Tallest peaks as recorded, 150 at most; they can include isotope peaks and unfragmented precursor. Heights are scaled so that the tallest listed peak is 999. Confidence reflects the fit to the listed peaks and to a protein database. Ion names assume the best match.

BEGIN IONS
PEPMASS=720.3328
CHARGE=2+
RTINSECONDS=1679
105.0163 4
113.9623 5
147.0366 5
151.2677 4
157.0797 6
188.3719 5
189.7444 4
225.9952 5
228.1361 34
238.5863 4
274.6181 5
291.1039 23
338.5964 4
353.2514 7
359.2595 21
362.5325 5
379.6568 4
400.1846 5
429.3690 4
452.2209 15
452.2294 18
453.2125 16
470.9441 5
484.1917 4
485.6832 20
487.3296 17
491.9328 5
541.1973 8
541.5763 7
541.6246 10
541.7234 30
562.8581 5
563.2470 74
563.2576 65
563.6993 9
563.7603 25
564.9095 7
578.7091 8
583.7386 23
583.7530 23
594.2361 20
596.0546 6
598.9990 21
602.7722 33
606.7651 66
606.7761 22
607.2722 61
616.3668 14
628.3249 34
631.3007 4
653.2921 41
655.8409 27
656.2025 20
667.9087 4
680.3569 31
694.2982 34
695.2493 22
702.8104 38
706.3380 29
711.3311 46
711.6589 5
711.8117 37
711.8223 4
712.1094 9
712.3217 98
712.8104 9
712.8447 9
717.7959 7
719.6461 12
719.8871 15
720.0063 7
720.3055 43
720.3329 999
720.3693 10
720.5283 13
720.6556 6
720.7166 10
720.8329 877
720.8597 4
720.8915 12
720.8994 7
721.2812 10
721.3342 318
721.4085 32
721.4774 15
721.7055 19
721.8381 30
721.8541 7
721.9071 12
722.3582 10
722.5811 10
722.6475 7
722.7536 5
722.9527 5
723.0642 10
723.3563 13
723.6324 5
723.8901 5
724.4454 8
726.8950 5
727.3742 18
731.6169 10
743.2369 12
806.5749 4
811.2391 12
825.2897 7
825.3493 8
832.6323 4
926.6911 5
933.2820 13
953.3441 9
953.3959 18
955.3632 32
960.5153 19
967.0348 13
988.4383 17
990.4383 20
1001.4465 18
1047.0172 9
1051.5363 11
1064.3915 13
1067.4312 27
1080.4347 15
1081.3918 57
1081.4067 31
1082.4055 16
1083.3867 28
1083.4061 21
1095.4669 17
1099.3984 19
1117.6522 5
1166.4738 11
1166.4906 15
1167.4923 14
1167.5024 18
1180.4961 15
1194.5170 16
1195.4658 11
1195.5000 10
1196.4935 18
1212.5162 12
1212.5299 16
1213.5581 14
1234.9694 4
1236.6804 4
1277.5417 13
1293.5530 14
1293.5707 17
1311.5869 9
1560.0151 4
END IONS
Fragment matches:
- 359.2595: y(3) +LVK
- 487.3296: y(4) +Q
- 616.3668: y(5) +E
- 988.4383: y(7) +Y[Phospho]E
- 563.2576: y(8)++ +H
- 1212.5299: y(9) +S
- 606.7651: y(9)++
- 228.1361: b(2) +NI
- 452.2294: b(4) +SH
- 695.2493: b(5) +Y[Phospho]
- 953.3441: b(7) +EE
- 1081.3918: b(8) +Q
- 541.1973: b(8)++
- 1293.5530: b(10) +LV
- 1194.5170: y(9)-H2O
- 1195.5000: y(9)-NH3
- 1064.3915: b(8)-NH3
- 711.3311: precursor-H2O++
- 711.8117: precursor-NH3++
- 720.3329: precursor++
- 563.7603: y(8)++ isotope
- 607.2722: y(9)++ isotope
Peptide call: NISHY[Phospho]EEQLVK (99%)
PTMs: phosphorylation on Y5; Elemental formula: C60H95N16O23P; Theoretical neutral mass: 1438.6494 Da; Intensity explained: 35%; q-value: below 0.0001; From protein: cAMP-dependent protein kinase type II-alpha regulatory subunit (PRKAR2A, P13861); Protein's organism: Homo sapiens

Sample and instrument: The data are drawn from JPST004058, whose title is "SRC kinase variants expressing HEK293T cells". The specimen is from Homo sapiens. Digested with trypsin.